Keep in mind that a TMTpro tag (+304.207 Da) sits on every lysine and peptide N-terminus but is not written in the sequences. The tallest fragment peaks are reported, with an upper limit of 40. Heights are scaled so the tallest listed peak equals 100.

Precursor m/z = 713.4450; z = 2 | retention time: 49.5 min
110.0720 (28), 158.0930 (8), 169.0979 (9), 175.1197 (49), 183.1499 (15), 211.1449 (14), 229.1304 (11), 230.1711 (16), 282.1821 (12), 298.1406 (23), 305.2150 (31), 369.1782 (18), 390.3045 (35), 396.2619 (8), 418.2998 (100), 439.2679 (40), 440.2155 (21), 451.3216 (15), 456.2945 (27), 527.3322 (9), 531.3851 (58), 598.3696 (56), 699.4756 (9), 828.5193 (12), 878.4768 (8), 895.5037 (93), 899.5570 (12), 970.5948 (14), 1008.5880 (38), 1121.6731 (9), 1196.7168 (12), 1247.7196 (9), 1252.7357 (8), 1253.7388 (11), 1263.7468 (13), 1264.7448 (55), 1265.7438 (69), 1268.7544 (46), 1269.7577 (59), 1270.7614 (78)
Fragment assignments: y(1) 175.1197 | y(4) 456.2945 | y(5) 527.3322 | y(6) 598.3696 | y(9) 895.5037 | y(10) 1008.5880 | b(1) 418.2998 | b(2) 531.3851 | b(4) 699.4756 | b(5) 828.5193 | b(6) 899.5570 | b(7) 970.5948 | y(1)-NH3 158.0930 | y(2)-NH3 229.1304 | y(4)-NH3 439.2679 | y(9)-NH3 878.4768 | a(1) 390.3045 | PA internal 169.0979 | LP-CO internal 183.1499 | LP internal 211.1449 | LPA internal 282.1821 | PAE internal 298.1406 | PAEA internal 369.1782 | PAEAA internal 440.2155 | tag ion 305.2150
Suggested sequence: LLPAEAAPLAR, firm, 99%
Molecular formula: C59[13C]7H113N15[15N]2O17
Matched intensity: 62%
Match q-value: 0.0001
Protein: Protoporphyrinogen oxidase (Ppox, P51175)
Residues: 294-304
Organism: Mus musculus

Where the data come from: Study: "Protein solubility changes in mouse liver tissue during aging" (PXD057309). Sample source (organism): Mus musculus. Conditions of this sample: run type: fraction series; material: liver; fraction: 48. The proteins had been digested by trypsin. For these measurements the instrument was Orbitrap Exploris 480 and fragmentation was done by HCD.